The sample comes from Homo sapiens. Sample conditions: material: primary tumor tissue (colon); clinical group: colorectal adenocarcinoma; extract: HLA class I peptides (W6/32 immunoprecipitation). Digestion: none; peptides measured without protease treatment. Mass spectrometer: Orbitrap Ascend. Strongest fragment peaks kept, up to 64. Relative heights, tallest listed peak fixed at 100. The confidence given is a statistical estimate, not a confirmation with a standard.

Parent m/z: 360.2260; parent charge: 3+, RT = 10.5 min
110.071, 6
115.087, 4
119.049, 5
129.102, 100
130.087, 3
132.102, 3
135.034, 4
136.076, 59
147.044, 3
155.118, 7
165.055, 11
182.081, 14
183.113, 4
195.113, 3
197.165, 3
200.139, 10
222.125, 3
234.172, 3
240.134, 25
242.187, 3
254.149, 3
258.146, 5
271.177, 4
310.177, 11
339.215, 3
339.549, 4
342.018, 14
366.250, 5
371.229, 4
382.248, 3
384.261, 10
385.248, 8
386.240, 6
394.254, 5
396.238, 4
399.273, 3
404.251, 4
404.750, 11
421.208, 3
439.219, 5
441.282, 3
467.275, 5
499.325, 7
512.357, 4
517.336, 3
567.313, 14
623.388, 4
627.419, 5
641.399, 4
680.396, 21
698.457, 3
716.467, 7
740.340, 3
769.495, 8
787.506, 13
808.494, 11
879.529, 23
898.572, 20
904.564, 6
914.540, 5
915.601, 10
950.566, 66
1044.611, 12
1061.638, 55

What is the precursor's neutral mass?
1077.656 Da, which is the difference m/z − 1.00728 multiplied by 3.

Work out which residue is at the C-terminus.
Tyrosine, written Y.

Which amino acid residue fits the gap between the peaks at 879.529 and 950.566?
Here the gap is 71.037, a match for alanine (A) with its residue mass of 71.037.

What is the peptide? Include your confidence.
1. KAAKLKEKY: near certain, 99%

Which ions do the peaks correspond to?
ion	m/z
Imm-Y	136.076
y1	182.081
b2-NH3	183.113
b2	200.139
int. KE-H2O	240.134
int. KL	242.187
b3-NH3	254.149
int. KE	258.146
b3	271.177
y2	310.177
int. LKE	371.229
b4-NH3	382.248
int. AAKL	384.261
b7++	385.248
int. KEK	386.240
y6-NH3++	396.238
b4	399.273
y6++	404.750
y3-H2O	421.208
y3	439.219
y8-NH3++	467.275
int. KLKE	499.325
b5	512.357
y4	567.313
y5	680.396
b7	769.495
y6	808.494
y7	879.529
y8	950.566

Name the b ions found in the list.
b2, b3, b4, b5 and b7.

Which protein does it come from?
High mobility group protein B1 (HMGB1, P09429), residues 147 to 155; the same sequence is also encoded elsewhere (other genes: 4).

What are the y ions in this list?
y1, y2, y3, y4, y5, y6, y7 and y8.